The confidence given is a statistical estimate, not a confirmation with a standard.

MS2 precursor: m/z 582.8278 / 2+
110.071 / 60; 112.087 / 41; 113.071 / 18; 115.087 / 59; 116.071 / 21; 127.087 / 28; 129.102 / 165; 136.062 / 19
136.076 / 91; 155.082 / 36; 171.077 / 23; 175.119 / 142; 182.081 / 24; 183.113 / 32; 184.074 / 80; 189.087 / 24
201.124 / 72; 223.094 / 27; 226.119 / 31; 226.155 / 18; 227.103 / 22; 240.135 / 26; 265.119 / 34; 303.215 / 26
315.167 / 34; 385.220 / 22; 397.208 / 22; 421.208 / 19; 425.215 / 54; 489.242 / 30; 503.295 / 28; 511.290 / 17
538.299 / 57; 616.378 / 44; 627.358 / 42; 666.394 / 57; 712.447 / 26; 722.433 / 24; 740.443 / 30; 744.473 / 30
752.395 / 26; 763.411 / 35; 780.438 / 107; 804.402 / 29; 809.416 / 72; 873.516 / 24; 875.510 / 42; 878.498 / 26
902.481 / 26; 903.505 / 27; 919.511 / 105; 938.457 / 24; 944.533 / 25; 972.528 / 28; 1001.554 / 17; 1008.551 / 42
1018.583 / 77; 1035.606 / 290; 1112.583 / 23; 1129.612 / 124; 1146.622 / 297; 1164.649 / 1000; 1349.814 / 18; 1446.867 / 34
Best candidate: EVRNKIYSR 99%
Formula: C50H85N17O15; Theoretical neutral mass: 1163.6411 Da; Explained intensity: 57%; Cleavages seen: 7 of 8; Taxon: Homo sapiens
Identified fragments:
y1	175.119
y3	425.215
y4	538.299
y5	666.394
y6	780.438
y8	1035.606
b3	385.220
b5	627.358
b6	740.443
b7	903.505
y6-17	763.411
y7-17	919.511
y8-17	1018.583
b6-18	722.433
b8-18	972.528
a2	201.124
a6	712.447
a7	875.510
parent	1164.649
imm R-17	112.087
imm Y	136.076

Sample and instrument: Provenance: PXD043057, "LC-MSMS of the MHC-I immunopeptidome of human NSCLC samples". The biological material was derived from Homo sapiens. Note that the peptides were measured with no protease digestion. Analysis was carried out on orbitrap.